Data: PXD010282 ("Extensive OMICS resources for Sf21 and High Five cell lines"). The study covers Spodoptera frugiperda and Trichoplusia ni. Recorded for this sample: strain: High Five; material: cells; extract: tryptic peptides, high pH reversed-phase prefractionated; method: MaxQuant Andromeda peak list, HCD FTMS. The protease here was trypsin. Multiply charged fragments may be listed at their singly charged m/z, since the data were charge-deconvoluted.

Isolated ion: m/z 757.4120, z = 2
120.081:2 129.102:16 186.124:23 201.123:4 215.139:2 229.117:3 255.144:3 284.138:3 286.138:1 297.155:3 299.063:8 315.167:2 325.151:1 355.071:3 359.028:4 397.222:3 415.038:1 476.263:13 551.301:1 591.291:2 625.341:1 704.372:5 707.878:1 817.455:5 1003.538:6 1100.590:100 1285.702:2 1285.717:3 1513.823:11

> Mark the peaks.
- y9, 1100.590
- int. GK, 186.124
- y4, 476.263
- parent, 1513.823
- y8, 1003.538
- y7, 817.455
- y6, 704.372
- a2, 201.123
- int. PW, 284.138
- int. EGK-H2O, 297.155
- b2, 229.117
- int. PWL, 397.222
- y2-NH3, 255.144
- y11, 1285.702
- immonium F, 120.081
- int. EGK, 315.167
- y5, 591.291
- y12++, 707.878
- b3, 286.138

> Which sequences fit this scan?
VEGKPWLLDGFPR (confident, 99%)

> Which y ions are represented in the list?
y4, y5, y6, y7, y8, y9, y11 and y12.